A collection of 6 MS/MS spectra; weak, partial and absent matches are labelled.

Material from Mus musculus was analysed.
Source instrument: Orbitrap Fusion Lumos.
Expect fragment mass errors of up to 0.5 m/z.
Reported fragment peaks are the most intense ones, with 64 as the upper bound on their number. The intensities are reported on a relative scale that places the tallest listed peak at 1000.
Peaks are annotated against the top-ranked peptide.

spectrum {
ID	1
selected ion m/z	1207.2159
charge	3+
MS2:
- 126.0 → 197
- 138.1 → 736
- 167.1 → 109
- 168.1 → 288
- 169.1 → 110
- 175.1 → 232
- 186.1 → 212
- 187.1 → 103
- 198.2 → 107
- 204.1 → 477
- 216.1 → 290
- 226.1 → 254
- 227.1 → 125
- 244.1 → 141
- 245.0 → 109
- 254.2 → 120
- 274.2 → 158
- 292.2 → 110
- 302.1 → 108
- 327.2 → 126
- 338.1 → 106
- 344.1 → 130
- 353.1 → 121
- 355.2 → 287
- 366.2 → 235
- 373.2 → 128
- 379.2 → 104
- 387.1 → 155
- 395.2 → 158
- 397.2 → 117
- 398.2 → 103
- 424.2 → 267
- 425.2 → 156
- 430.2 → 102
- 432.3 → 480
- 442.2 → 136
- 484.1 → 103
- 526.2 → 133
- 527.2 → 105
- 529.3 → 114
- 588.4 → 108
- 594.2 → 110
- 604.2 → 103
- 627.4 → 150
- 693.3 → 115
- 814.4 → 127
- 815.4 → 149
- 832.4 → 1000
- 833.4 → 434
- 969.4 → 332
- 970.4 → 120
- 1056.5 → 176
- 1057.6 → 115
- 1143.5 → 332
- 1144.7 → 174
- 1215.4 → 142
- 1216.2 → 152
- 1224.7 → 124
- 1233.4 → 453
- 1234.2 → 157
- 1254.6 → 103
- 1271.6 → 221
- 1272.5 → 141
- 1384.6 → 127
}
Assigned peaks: -
Best candidate: unassigned
Observed mass: 3618.626 Da

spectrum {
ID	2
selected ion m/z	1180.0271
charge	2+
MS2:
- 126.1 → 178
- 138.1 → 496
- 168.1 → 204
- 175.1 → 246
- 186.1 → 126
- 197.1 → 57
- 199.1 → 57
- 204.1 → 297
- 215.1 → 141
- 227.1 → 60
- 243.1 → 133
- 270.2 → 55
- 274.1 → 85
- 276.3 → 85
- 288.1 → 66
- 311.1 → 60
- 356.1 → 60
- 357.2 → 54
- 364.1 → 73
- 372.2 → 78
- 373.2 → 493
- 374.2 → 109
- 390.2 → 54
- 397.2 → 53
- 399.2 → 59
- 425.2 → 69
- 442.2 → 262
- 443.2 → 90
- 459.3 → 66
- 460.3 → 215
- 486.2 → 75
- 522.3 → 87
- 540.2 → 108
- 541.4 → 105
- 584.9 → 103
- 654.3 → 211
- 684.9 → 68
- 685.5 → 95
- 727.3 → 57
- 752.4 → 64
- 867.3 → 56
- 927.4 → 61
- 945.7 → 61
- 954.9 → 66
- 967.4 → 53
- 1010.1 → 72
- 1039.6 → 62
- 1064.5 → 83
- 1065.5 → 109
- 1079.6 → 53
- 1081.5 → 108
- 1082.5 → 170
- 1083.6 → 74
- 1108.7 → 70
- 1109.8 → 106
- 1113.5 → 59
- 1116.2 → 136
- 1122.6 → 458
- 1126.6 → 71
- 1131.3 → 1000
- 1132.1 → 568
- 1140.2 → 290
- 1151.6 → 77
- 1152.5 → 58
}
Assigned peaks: y1 +R at 175.1; y2 +T at 276.3; y3 +P at 373.2; y4 +S[Phospho] at 540.2; y6 +PD at 752.4; y9 +SSR at 1082.5; b2 +LE at 243.1; b3 +E at 372.2; b4 +S at 459.3; y3-NH3 at 356.1; y4-H3PO4 at 442.2; y4-H2O at 522.3; y6-H3PO4 at 654.3; y9-H2O at 1064.5; y10-H3PO4 at 1081.5; y11-H3PO4(2+) at 584.9; y13-H3PO4(2+) at 684.9; y19-H3PO4(2+) at 1010.1; a2 at 215.1; a10 or y9-NH3 at 1065.5; parent-H3PO4(2+) at 1131.3; y3 iso1 at 374.2; y4-H3PO4 iso1 at 443.2; y9 iso1 at 1083.6
Best candidate: LEESASFESLSPSSRPDS[Phospho]PTR (confidence 0.75) or LEESASFESLS[Phospho]PSSRPDSPTR (confidence 0.10)
The site of the modification is ambiguous.
Protein match: Adenomatous polyposis coli protein (Apc, Q61315) | Position in protein: 2456-2476 | Taxon: Mus musculus | Observed mass: 2358.040 Da

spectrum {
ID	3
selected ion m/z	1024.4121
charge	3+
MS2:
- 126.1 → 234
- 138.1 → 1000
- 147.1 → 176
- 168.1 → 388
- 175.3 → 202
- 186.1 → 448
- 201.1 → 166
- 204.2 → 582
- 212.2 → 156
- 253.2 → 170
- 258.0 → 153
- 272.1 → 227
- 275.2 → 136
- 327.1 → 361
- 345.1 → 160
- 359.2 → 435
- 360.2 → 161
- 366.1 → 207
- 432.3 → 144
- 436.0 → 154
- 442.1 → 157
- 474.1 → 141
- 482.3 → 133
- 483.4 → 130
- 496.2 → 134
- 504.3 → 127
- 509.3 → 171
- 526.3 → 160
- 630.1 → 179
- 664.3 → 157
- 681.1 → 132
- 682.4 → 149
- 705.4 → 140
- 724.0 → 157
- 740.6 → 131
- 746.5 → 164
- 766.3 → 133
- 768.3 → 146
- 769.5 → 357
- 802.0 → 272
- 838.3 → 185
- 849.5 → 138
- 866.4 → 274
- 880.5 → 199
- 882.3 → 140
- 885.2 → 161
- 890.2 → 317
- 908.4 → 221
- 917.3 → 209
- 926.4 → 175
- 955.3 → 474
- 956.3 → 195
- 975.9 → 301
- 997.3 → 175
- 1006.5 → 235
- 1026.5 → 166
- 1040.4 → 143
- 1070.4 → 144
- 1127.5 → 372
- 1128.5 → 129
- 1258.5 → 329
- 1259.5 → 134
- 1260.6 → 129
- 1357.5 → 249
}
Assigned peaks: y1 +R at 175.3; y2 +P at 272.1; y3 +S at 359.2; y4 +D at 474.1; y6 +AH at 682.4; y7 +S at 769.5; y9 +GE at 955.3; y10 +D at 1070.4; y11 +G at 1127.5; y12 +M at 1258.5; y13 +V at 1357.5; b2 +RT at 258.0; b8 at 866.4; b9 +M at 997.3; y6-H2O at 664.3; y8-H2O at 880.5; b3-H3PO4 at 327.1; b8-H3PO4 at 768.3; a10 at 1040.4; y9 iso1 at 956.3; y11 iso1 at 1128.5; y12 iso1 at 1259.5
Best candidate: RTS[Phospho]PSEGAMANDESAEVMGDGESAHDSPR selected as M+1 (confidence 0.75) or RTSPS[Phospho]EGAMANDESAEVMGDGESAHDSPR selected as M+1 (confidence 0.20) or RT[Phospho]SPSEGAMANDESAEVMGDGESAHDSPR selected as M+1 (confidence 0.05)
The site of the modification is ambiguous.
Protein match: GTPase-activating protein and VPS9 domain-containing protein 1 (Gapvd1, Q6PAR5) | Position in protein: 1040-1068 | Taxon: Mus musculus | Observed mass: 3070.214 Da (M+1 peak)

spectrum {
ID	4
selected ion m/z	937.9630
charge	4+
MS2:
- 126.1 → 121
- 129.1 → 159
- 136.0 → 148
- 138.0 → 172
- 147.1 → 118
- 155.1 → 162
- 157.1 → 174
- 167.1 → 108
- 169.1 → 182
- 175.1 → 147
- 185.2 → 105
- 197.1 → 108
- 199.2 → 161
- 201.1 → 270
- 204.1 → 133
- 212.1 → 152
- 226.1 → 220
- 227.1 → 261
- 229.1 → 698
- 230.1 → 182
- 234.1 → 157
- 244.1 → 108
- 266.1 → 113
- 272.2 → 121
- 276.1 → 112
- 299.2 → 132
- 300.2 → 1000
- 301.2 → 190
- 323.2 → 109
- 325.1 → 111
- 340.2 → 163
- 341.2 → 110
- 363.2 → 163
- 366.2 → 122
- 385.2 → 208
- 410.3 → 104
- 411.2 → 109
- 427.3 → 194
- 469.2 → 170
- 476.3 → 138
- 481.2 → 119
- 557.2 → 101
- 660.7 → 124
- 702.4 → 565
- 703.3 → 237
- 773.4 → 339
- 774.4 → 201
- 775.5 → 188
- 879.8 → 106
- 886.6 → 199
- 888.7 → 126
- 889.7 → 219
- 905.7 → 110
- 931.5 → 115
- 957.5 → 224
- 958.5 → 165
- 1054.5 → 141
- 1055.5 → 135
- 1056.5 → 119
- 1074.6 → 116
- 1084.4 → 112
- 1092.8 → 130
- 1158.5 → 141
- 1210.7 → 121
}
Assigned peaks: -
Best candidate: not identified
Observed mass: 3747.823 Da

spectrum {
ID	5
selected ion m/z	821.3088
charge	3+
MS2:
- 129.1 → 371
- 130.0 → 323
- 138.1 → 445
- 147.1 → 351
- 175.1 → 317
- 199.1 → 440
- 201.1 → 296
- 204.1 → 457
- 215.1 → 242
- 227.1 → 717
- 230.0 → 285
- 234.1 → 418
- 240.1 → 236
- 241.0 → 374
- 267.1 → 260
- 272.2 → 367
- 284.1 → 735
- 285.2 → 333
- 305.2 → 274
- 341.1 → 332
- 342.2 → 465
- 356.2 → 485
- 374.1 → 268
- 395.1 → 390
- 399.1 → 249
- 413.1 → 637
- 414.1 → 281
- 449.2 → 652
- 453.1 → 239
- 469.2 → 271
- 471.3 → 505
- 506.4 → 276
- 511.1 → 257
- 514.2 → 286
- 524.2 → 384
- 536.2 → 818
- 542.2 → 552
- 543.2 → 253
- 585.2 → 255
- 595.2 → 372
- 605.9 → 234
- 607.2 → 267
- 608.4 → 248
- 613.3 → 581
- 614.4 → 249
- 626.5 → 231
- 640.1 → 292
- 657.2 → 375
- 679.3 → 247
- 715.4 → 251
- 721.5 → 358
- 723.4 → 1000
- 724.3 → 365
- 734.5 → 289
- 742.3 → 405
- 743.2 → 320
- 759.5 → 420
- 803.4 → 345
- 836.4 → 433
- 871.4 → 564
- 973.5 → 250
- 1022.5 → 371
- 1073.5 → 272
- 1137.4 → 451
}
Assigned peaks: y1 +K at 147.1; y2 +S at 234.1; y3 +A at 305.2; y5 +GS at 449.2; y6 +S at 536.2; y7 +A at 607.2; y8 +N at 721.5; y9 +D at 836.4; y11 +GE at 1022.5; y12 +D at 1137.4; b2 +AE at 201.1; b4 +T[Phospho]E at 511.1; b5 +E at 640.1; y1-H2O at 129.1; y4-H2O at 374.1; b3-H3PO4 at 284.1; b5-H3PO4 at 542.2; b7-H3PO4 at 742.3; b5-H3PO4 iso1 at 543.2
Best candidate: AET[Phospho]EEAEEPEEDGEDNASGSASK selected as M+1 (confidence 0.99)
Monoisotopic mass: 2459.8973 Da | Matched intensity: 32% | Protein match: Microtubule-associated protein 1B (Map1b, P14873) | Position in protein: 943-965 | Taxon: Mus musculus | Observed mass: 2460.905 Da (M+1 peak)

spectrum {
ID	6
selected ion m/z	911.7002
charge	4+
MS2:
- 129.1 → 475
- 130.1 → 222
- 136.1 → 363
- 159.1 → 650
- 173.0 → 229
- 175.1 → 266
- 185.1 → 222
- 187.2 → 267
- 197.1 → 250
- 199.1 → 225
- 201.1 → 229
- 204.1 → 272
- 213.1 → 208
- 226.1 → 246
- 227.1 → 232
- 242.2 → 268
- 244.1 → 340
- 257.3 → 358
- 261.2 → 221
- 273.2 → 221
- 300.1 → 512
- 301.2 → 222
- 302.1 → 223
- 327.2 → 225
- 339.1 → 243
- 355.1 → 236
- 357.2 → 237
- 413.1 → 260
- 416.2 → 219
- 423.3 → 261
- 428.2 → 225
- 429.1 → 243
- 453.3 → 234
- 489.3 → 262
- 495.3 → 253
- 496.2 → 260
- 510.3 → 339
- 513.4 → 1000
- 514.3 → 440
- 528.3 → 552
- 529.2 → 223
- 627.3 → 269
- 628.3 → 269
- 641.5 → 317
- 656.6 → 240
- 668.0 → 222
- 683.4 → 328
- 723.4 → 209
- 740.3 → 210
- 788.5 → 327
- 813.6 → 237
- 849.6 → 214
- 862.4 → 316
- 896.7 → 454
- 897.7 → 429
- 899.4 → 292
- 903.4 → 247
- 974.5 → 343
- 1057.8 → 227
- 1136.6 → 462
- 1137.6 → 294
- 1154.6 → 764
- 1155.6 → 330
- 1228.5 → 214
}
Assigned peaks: -
Best candidate: no peptide assigned
Observed mass: 3642.772 Da